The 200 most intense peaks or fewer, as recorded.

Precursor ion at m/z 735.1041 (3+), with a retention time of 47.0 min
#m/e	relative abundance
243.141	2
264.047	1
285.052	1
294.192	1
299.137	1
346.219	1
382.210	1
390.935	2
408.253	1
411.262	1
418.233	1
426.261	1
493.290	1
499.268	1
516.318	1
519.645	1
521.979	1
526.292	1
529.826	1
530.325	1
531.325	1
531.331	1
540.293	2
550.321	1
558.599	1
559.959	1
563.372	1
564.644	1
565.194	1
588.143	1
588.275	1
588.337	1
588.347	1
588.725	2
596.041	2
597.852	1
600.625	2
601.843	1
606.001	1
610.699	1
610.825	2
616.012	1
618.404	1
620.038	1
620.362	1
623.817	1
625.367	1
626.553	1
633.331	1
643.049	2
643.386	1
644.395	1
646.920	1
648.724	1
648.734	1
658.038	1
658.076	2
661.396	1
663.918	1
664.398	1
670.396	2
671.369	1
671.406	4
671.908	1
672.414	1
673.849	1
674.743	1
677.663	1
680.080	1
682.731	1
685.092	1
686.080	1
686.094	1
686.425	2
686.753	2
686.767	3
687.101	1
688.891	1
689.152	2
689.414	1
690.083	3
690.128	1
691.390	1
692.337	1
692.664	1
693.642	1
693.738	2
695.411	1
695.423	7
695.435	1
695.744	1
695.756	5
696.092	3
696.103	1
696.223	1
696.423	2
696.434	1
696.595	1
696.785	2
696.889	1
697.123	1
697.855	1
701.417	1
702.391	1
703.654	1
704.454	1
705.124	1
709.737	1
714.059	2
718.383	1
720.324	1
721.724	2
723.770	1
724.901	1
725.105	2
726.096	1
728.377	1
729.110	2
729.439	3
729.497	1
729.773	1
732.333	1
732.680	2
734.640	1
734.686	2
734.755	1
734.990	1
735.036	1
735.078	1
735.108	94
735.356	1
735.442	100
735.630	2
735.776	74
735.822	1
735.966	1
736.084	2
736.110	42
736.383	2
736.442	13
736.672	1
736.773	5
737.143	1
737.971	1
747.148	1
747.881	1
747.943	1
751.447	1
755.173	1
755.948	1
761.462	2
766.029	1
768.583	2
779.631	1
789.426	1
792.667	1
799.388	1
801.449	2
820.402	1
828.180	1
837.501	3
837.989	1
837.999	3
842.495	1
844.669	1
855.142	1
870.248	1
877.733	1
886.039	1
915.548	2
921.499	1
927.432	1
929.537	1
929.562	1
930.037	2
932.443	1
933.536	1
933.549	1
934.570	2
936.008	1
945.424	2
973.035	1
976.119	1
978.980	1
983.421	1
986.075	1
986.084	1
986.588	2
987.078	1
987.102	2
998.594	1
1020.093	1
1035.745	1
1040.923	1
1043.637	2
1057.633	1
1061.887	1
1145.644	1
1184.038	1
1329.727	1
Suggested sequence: (pyro)-QIPRILGPGLNKAGKFPSLLT
How sure: highly likely, 90%
Alternatives: none
PTMs: cyclisation to pyroglutamate on the N-terminus; Error: +0.7 ppm; Explained intensity: 52%; Bonds covered: 11 of 20; Species: Mus musculus; Measured neutral mass: 2202.290 Da
Marked peaks: y5 (530.325); y10 2+ (531.325); y11 2+ (588.337); y13-H2O 2+ (664.398); b13 2+ (671.406); b13 2+ 13C (671.908); b13 2+ 13C2 (672.414); b6-H2O (686.425); b14-NH3 2+ (691.390); b6 (704.454); precursor-H2O 3+ (729.110); precursor-NH3 3+ (729.439); precursor-NH3 3+ 13C (729.773); precursor 3+ (735.108); precursor 3+ 13C (735.442); precursor 3+ 13C2 (735.776); b7 (761.462); b16 2+ (837.501); b16 2+ 13C (837.999); b17 2+ (886.039); b9 (915.548); b18 2+ (929.537); b18 2+ 13C (930.037); y9 (933.549); b19 2+ (986.084); b19 2+ 13C (986.588); y10-H2O (1043.637)

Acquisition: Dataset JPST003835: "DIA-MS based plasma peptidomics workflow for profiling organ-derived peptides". The sample originates from Mus musculus. Recorded for this sample: material: liver; extract: endogenous peptide extract. Proteolytic digestion was not part of the sample preparation. Acquisition instrument: timsTOF HT.